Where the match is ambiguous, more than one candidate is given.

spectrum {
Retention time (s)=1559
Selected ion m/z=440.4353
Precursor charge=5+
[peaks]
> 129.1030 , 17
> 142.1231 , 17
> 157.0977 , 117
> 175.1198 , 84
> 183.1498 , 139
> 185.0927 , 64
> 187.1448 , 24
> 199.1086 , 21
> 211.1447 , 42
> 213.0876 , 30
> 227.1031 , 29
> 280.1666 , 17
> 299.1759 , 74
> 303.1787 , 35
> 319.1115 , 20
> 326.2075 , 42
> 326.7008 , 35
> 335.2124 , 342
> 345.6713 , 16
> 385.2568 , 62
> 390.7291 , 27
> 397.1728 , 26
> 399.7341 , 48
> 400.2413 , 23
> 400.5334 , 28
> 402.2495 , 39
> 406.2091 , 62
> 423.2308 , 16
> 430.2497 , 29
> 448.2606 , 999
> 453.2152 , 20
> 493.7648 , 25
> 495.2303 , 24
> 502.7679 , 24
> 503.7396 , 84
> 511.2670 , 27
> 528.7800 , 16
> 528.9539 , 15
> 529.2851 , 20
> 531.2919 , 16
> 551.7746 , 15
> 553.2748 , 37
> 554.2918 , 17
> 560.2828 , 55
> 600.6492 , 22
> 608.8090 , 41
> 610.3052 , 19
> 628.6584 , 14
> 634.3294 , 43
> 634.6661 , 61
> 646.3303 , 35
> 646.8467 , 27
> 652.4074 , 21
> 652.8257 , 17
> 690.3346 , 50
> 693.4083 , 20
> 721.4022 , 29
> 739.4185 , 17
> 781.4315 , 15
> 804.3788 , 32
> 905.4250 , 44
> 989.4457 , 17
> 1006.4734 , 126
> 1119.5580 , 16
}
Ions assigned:
- 175.12: y1 +R
- 385.26: y3 +PL
- 335.21: y5^2 +QR
- 399.73: y6^2 +E
- 448.26: y7^2 +P
- 299.18: y7^3
- 528.95: y13^3
- 600.65: y15^3 +TN
- 634.33: y16^3 +T
- 185.09: b2 +SP
- 502.77: b9^2
- 553.27: b15^3
- 326.70: y5-NH3^2
- 781.43: y6-NH3
- 390.73: y6-H2O^2
- 280.17: b3-H2O
- 493.76: b9-H2O^2
- 157.10: a2
- 183.15: PI-CO internal
- 199.11: PE-CO internal
- 211.14: PI internal
- 213.09: PD internal
- 227.10: PE internal
- 397.17: PSPD internal
- 511.27: PEQR internal
- 721.40: PEQRPL internal
- 529.29: y13^3 isotope
- 634.67: y16^3 isotope
Top candidate: SPITTNHRPSPDPEQRPLR (0.99)
Chemical formula: C93H152N32O30; Calculated mass: 2197.1352 Da; Precursor mass error: +2.2 ppm; Protein: Transcription factor ETV6 (ETV6, P41212); Protein positions: 184-202; Stretches of unproven order: S1-P2, T5-N6, H7-P9, S10-D12, P17-L18

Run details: The sample derives from Homo sapiens. Digestion: trypsin. The method of fragmentation was HCD.